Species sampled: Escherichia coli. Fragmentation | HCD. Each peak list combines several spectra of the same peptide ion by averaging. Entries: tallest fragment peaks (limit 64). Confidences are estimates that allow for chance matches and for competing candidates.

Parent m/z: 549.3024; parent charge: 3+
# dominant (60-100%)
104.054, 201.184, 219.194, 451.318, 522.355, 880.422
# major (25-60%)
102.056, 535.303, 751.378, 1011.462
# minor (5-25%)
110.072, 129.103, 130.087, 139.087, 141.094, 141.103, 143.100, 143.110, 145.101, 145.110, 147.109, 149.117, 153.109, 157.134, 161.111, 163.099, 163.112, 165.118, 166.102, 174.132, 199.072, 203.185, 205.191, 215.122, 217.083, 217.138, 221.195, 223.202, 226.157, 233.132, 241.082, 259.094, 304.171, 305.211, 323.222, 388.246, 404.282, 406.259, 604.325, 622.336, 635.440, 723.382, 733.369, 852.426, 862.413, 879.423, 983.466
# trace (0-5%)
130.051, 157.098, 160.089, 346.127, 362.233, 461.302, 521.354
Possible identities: {"[iTRAQ8plex]-TESEEMLAK[iTRAQ8plex]": "99%"}
Chemical formula: C56[13C]14H120N16[15N]2O24S
Explained intensity: 54%
Cleavages seen: 8 of 8
Protein match: Pyruvate kinase I (pykF, P0AD61)
Protein positions: 14-22
Residues whose order the peaks leave open: none
Fragment annotation: {"y1": 451.318, "y2": 522.355, "y3": 635.440, "b1": 406.259, "b2": 535.303, "b3": 622.336, "b4": 751.378, "b5": 880.422, "b6": 1011.462, "b3-H2O": 604.325, "b4-H2O": 733.369, "b5-H2O": 862.413, "a4": 723.382, "a5": 852.426, "a6": 983.466, "internal ES-H2O": 199.072, "internal ES": 217.083, "internal EE-H2O": 241.082, "internal EE": 259.094, "internal ESE": 346.127, "immonium E": 102.056, "immonium M": 104.054, "intact tag": 305.211}